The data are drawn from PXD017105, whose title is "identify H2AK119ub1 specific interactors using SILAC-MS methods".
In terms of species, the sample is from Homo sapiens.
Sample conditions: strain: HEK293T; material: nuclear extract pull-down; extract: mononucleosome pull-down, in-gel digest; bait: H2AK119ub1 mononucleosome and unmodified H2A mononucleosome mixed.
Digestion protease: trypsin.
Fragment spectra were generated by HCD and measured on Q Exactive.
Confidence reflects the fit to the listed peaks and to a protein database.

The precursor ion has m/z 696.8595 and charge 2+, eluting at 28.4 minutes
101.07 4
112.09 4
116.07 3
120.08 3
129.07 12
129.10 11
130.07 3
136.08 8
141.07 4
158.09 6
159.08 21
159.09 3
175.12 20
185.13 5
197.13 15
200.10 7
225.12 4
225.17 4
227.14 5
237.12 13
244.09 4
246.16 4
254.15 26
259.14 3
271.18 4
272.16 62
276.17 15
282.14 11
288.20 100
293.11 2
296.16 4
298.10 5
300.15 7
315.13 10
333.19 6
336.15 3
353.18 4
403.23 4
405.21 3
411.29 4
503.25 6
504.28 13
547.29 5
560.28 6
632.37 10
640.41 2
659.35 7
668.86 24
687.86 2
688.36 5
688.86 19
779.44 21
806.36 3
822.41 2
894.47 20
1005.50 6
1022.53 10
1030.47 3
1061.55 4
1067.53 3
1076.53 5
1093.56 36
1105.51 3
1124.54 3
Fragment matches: {"288.20": "y2", "272.16": "a2", "1093.56": "y9", "779.44": "y6", "159.08": "a1", "175.12": "y1", "894.47": "y7", "504.28": "y4", "282.14": "b2-H2O", "1022.53": "y8", "632.37": "y5", "315.13": "internal-AQD", "300.15": "b2", "200.10": "internal-AQ", "503.25": "y8-NH3^2+", "1005.50": "y8-NH3", "158.09": "y1-NH3", "547.29": "y9^2+", "185.13": "internal-IA", "1076.53": "y9-NH3", "112.09": "immonium R-NH3", "271.18": "y2-NH3", "244.09": "internal-QD", "101.07": "immonium Q", "403.23": "y3", "353.18": "b3-H2O", "1105.51": "b9", "120.08": "immonium F", "687.86": "p-H2O^2+"}
Suggested sequence: E[+57.0215]IAQDFKTDLR
Match confidence: 50%
Lower-ranked matches: [+57.0215]-EIAQDFKTDLR 20%
The site of the modification is ambiguous.
Precursor neutral mass: 1391.704 Da